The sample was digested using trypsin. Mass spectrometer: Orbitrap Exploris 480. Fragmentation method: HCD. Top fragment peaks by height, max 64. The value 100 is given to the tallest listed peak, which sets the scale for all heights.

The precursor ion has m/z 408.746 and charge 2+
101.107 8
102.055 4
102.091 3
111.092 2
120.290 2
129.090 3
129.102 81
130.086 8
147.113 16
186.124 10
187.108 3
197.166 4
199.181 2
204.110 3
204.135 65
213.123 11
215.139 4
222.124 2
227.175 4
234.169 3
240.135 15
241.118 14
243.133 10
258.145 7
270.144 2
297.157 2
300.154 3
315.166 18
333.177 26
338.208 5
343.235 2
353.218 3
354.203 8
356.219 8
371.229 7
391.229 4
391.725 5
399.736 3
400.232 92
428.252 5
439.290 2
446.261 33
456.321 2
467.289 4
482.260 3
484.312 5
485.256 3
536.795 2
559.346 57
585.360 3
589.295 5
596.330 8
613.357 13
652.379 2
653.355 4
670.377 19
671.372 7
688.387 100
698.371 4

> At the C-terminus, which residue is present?
That is lysine (K).

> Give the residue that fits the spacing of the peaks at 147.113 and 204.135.
The gap is 57.022, which matches glycine (G), residue mass 57.021.

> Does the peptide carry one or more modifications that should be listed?
No modification to report.

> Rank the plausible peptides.
KEILEGK (confident, 99%)

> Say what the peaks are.
a1	101.11
imm. E	102.06
y1-H2O	129.10
y1-NH3	130.09
y1	147.11
y2-H2O	186.12
y2-NH3	187.11
internal IL-CO	199.18
y2	204.14
internal EI-CO	215.14
internal IL	227.18
b2-H2O	240.14
b2-NH3	241.12
internal EI	243.13
b2	258.15
internal LEG	300.15
y3-H2O	315.17
y3	333.18
internal EIL-H2O	338.21
a3	343.24
b3-H2O	353.22
b3-NH3	354.20
internal EIL	356.22
b3	371.23
parent-H2O(2+)	399.74
parent-NH3(2+)	400.23
y4-H2O	428.25
y4	446.26
a4	456.32
b4-NH3	467.29
b4	484.31
y5	559.35
a5	585.36
b5-NH3	596.33
b5	613.36
b6-NH3	653.36
b6	670.38
y6	688.39

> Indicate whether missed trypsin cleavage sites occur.
1, located after K1.

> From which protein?
ATP synthase subunit beta (atpD, A0A1M4YJ50, Desulfofundulus australicus), residues 431 to 437 (shared; other genes: 1).